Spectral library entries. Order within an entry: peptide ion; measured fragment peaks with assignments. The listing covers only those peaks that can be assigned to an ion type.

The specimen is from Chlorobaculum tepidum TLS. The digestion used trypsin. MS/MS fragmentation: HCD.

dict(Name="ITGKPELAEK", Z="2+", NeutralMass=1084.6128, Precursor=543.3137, masses=[186.123, 187.144, 215.139, 287.171, 340.186, 411.225, 460.276, 477.766, 486.771, 534.306, 540.267, 686.372, 871.487, 972.534], heights=[33, 24, 14, 11, 9, 10, 13, 7, 46, 7, 12, 100, 54, 23], annotation=["GK internal", "a2", "b2", "TGK internal", "PEL internal", "PELA internal", "y4", "y9-H2O++", "y9++", "p-H2O++", "PELAE internal", "y6", "y8", "y9"])
How sure: 0.99

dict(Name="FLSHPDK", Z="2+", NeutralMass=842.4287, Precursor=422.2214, masses=[185.092, 197.103, 213.087, 225.098, 233.165, 235.118, 261.159, 262.139, 283.142, 320.172, 338.182, 341.182, 359.193, 437.178, 478.241, 496.251, 583.284, 696.368], heights=[5, 6, 11, 25, 47, 5, 7, 15, 4, 9, 16, 11, 100, 5, 8, 5, 33, 17], annotation=["PD-CO internal", "SH-CO internal", "PD internal", "SH internal", "a2", "HP internal", "b2", "y2", "y5-H2O++", "LSH-H2O internal", "LSH internal", "y3-H2O", "y3", "SHPD internal", "y4-H2O", "y4", "y5", "y6"])
How sure: 0.99

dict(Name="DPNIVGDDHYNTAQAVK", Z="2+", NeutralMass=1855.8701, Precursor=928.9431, masses=[185.092, 200.103, 212.103, 213.087, 246.181, 299.136, 309.119, 310.103, 317.218, 325.187, 327.130, 412.219, 425.142, 428.251, 440.214, 516.314, 539.282, 617.363, 731.408, 894.469, 1031.528, 1146.552, 1318.603, 1319.605, 1417.674, 1418.675], heights=[20, 7, 38, 33, 15, 8, 13, 11, 15, 24, 100, 30, 8, 7, 40, 10, 9, 9, 11, 10, 17, 7, 23, 29, 19, 24], annotation=["a2", "AQ internal", "PN internal", "b2", "y2", "a3", "b3-H2O", "b3-NH3", "y3", "PNI internal", "b3", "a4", "GDDH internal", "y4-NH3", "b4", "y5", "b5", "y6", "y7", "y8", "y9", "y10", "y12", "y12 isotope", "y13", "y13 isotope"])
How sure: 0.99

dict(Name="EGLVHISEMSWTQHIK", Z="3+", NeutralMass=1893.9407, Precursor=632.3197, masses=[187.071, 217.081, 223.155, 251.149, 260.196, 300.155, 313.684, 350.218, 367.171, 397.255, 480.255, 508.287, 518.271, 525.313, 536.281, 626.360, 649.364, 718.383, 748.867, 749.369, 812.437, 847.428, 865.437, 899.470, 978.469, 996.478, 1030.508, 1065.500, 1246.582], heights=[19, 13, 37, 52, 20, 20, 18, 13, 34, 43, 17, 21, 51, 26, 21, 100, 26, 24, 14, 16, 50, 62, 47, 57, 16, 15, 13, 27, 21], annotation=["b2", "SE internal", "HI-CO internal", "HI internal", "y2", "b3", "y5++", "LVH internal", "TQH internal", "y3", "TQHI internal", "y4-NH3", "b5-H2O", "y4", "b5", "y5", "b6", "b7-H2O", "y12++", "y12++ isotope", "y6", "b8-H2O", "b8", "y7", "b9-H2O", "b9", "y8", "b10-H2O", "y10"])
How sure: 0.99

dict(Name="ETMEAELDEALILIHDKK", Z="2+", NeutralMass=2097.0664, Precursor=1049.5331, masses=[201.087, 203.103, 213.087, 231.098, 233.095, 253.093, 261.090, 275.208, 330.129, 332.127, 344.127, 362.139, 366.177, 381.188, 390.235, 429.199, 461.171, 473.170, 479.260, 491.180, 494.273, 509.282, 527.294, 544.207, 562.216, 640.379, 753.461, 866.545, 979.631, 1179.708, 1294.736, 1407.820, 1536.863, 1607.899], heights=[21, 11, 42, 21, 16, 29, 46, 31, 13, 32, 49, 17, 13, 35, 22, 21, 10, 25, 14, 14, 11, 12, 100, 20, 13, 50, 63, 38, 25, 34, 72, 44, 31, 39], annotation=["EA internal", "a2", "b2-H2O", "b2", "TM internal", "HD internal", "ME internal", "y2", "EAE internal", "MEA internal", "b3-H2O", "b3", "IHD internal", "HDK internal", "y3", "AELD internal", "MEAE internal", "b4-H2O", "LIHD internal", "b4", "IHDK internal", "y4-H2O", "y4", "b5-H2O", "b5", "y5", "y6", "y7", "y8", "y10", "y11", "y12", "y13", "y14"])
How sure: 0.90